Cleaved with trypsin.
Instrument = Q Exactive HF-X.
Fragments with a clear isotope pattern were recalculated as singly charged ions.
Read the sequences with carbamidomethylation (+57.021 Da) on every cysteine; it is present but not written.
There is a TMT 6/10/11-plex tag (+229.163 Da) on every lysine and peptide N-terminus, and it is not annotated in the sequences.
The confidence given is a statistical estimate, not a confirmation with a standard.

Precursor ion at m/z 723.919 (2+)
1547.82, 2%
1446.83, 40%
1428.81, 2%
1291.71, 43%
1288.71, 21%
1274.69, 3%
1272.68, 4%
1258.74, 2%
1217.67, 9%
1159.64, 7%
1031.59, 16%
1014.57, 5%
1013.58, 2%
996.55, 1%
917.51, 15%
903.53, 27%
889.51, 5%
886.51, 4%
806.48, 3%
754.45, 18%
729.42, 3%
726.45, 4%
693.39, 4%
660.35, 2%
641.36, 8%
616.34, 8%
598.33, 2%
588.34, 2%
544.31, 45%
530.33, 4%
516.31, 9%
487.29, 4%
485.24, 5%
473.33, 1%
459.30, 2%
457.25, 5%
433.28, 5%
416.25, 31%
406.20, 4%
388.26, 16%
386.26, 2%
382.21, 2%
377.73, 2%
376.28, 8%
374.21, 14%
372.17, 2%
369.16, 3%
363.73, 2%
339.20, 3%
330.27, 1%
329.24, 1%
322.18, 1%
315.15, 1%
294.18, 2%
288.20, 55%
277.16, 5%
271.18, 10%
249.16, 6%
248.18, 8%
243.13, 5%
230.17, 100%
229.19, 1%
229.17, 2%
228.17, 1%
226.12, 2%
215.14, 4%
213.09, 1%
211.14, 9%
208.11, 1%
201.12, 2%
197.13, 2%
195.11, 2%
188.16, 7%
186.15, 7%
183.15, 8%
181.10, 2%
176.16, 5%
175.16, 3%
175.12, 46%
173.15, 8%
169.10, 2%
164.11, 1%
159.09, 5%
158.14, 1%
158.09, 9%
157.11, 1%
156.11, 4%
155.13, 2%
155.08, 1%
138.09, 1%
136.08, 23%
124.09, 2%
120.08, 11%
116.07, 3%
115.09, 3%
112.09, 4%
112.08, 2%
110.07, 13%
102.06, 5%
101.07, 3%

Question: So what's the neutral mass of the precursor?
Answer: By the relation M = (m/z − 1.00728) × 2, M is 1445.823 Da.

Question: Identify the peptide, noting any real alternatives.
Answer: WQPLYLEIR
Probability: 99%
Alternative assignments: none

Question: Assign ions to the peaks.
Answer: y1 at 175.12 | y2 at 288.20 | y4 at 530.33 | y5 at 693.39 | y6 at 806.48 | y7 at 903.53 | y8 at 1031.59 | b1 at 416.25 | b2 at 544.31 | b3 at 641.36 | b4 at 754.45 | b5 at 917.51 | b7 at 1159.64 | y1-H2O at 157.11 | y1-NH3 at 158.09 | y2-NH3 at 271.18 | y7-NH3 at 886.51 | y8-NH3 at 1014.57 | a1 at 388.26 | a2 at 516.31 | a4 at 726.45 | a5 at 889.51 | parent at 1446.83 | internal PL-CO at 183.15 | internal PL at 211.14 | internal LE-CO at 215.14 | internal QP at 226.12 | internal LE at 243.13 | internal LY-CO at 249.16 | internal LY at 277.16 | internal QPL at 339.20 | internal PLY at 374.21 | internal YLE at 406.20 | internal PLYL at 487.29 | internal PLYLE at 616.34 | internal PLYLEI at 729.42 | imm(Q) at 101.07 | imm(E) at 102.06 | imm(R-NH3) at 112.09 | imm(Y) at 136.08 | imm(W) at 159.09 | whole tag at 230.17

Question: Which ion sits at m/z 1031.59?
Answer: The peak at m/z 1031.59 comes from y8, that is, the last 8 residues (QPLYLEIR), charge 1+.

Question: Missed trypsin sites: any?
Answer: Zero.

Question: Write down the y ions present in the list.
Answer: y1, y2, y4, y5, y6, y7 and y8.

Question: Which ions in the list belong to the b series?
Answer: b1, b2, b3, b4, b5 and b7.